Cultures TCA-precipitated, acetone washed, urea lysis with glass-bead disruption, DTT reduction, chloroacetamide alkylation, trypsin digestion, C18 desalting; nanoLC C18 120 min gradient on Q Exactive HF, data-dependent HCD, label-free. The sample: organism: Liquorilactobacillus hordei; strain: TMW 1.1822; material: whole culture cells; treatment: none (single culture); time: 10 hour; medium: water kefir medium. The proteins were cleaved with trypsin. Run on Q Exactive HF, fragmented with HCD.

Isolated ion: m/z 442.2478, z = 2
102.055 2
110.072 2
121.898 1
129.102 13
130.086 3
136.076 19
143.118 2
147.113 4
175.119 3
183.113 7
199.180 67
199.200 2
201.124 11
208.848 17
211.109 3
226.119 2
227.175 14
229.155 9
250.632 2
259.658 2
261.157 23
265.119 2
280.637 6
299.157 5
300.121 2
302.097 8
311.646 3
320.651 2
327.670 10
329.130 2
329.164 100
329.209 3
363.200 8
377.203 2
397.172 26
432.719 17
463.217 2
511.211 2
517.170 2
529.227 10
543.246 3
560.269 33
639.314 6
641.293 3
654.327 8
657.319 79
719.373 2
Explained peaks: 129.10: y1-18 | 130.09: y1-17 | 147.11: y1 | 199.18: a2 | 227.18: b2 | 261.16: y2 | 280.64: y5(2+) | 300.12: internal PSD | 320.65: y6-17(2+) | 329.16: y6(2+) | 397.17: internal PPSD | 463.22: y4 | 511.21: internal PPSDN | 543.25: y5-17 | 560.27: y5 | 639.31: y6-18 | 657.32: y6 | 719.37: b7-18
Possible peptides:
- LIPPSDNK: 99%
Share of listed intensity explained: 70%
Cleavages seen: 5 of 7
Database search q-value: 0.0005
Stretches of unproven order: S5-D6